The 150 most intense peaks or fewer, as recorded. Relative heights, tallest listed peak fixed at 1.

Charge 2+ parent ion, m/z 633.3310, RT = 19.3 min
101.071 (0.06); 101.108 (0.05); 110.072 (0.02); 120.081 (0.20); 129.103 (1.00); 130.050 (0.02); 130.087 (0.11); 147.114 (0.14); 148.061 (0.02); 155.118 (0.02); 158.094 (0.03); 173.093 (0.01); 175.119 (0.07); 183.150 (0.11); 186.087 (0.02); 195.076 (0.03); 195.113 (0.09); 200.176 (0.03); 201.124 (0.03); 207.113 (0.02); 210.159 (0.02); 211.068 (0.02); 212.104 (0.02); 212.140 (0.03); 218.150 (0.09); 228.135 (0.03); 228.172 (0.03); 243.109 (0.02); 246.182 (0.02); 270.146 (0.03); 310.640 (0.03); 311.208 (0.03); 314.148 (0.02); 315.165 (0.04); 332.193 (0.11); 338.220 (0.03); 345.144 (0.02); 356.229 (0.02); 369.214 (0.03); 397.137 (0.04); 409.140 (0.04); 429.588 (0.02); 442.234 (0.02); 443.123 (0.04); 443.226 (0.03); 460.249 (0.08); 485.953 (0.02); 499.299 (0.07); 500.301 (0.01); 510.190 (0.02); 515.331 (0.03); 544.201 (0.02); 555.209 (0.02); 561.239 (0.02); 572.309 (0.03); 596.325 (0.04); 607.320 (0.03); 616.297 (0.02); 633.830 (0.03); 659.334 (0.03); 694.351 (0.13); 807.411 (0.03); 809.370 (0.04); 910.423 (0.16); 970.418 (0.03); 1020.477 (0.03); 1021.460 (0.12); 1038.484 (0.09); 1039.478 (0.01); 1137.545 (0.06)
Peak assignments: 129.103 = y1-H2O, 120.081 = Imm-F, 910.423 = y8, 147.114 = y1, 694.351 = y6, 1021.460 = y9-NH3, 130.087 = y1-NH3, 332.193 = y3, 218.150 = y2, 1038.484 = y9, 460.249 = y4, 1137.545 = y10, 101.071 = Imm-Q, 101.108 = a1, 315.165 = y3-NH3, 809.370 = y7, 443.226 = y4-NH3, 338.220 = b3-H2O, 607.320 = y5, 158.094 = internal-NA-CO, 572.309 = b5, 659.334 = b6, 1020.477 = y9-H2O, 200.176 = a2, 228.172 = b2, 228.135 = internal-VQ, 201.124 = y2-NH3, 210.159 = b2-H2O, 243.109 = internal-QN, 356.229 = b3, 314.148 = internal-QNA, 186.087 = internal-NA, 1039.478 = y9 iso1
Proposed peptides:
* KVQTDSFQNAK (99%)
Mods: none
Mass error: +5.0 ppm
Intensity explained: 72%
Cleavages seen: 10 of 10
Protein match: DNA gyrase subunit A (gyrA, A0AA87NPH2)
Order not fixed by the main ion series: none

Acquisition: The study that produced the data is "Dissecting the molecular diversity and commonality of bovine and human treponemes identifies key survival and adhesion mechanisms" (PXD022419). Experimental condition: organism: Treponema sp. T19; material: cell pellet. Peptides were generated by digestion with trypsin. Tandem mass spectra were obtained on Q Exactive.